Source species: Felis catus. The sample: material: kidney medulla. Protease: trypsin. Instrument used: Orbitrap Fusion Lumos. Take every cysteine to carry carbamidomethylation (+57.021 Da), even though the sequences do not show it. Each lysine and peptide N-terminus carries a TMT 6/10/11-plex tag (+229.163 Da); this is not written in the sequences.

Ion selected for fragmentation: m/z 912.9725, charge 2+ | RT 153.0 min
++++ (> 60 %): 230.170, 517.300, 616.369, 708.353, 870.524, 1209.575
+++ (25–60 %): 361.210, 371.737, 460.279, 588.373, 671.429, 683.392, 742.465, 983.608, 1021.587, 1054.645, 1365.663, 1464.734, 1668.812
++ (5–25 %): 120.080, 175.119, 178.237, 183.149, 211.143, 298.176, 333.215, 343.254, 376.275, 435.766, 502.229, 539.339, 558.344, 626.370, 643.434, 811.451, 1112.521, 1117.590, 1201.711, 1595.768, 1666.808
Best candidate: MVGVPAAFDMMLTGR (near certain)
Chemical formula: C77[13C]4H134N19[15N]O21S3 | Calculated monoisotopic mass: 1823.9299 Da | Precursor mass error: +0.3 ppm | Bond coverage: 7 of 14 | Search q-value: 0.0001 | Protein match: enoyl-CoA hydratase (HADHA, A0ABI7XMS2) | Precursor neutral mass: 1823.930 Da
What each peak is: [(120.08, "imm F"), (175.12, "y1"), (230.17, "cleaved tag"), (333.22, "a1"), (361.21, "b1"), (460.28, "b2"), (502.23, "int(PAAFD)"), (517.30, "b3"), (588.37, "a4"), (616.37, "b4"), (708.35, "y6"), (1112.52, "y10"), (1117.59, "b9"), (1209.58, "y11"), (1365.66, "y13"), (1464.73, "y14")]